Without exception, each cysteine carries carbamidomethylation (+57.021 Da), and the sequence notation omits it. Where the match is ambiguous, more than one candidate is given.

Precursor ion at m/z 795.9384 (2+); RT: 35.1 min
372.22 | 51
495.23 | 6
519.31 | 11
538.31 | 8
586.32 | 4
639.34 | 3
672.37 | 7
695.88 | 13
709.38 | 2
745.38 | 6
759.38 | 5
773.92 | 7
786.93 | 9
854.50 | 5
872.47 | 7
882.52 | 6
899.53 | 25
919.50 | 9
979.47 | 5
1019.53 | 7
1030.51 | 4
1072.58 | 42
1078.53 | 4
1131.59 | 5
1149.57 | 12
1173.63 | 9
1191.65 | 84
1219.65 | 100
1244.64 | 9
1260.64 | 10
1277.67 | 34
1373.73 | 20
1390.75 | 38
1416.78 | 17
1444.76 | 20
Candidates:
* TVISDRPLW[Trp->Kynurenin]FPGAK [very likely]
Modified residues: oxidation to kynurenine on W9
Chemical formula: C74H115N19O20
Explained intensity: 69%
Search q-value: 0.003
Precursor neutral mass: 1589.862 Da
Ions assigned: 538.31 -> y9(2+), 639.34 -> y11(2+), 672.37 -> b6, 695.88 -> y12(2+), 709.38 -> y6, 786.93 -> p-H2O(2+), 882.52 -> b8, 919.50 -> y8, 1072.58 -> b9, 1173.63 -> y10-NH3, 1191.65 -> a10, 1219.65 -> b10, 1260.64 -> y11-NH3, 1277.67 -> y11, 1373.73 -> b12, 1390.75 -> y12, 1444.76 -> b13

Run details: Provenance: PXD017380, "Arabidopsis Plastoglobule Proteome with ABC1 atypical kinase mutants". Sampled organism(s): Arabidopsis thaliana. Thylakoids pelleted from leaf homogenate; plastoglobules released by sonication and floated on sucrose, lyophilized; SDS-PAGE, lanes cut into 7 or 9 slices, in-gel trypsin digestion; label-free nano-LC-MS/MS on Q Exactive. Recorded for this sample: strain: Col-0; time: 2.5 weeks growth; medium: soil, 16 hour photoperiod. Proteins were subjected to digestion with trypsin. The instrument used was Q Exactive.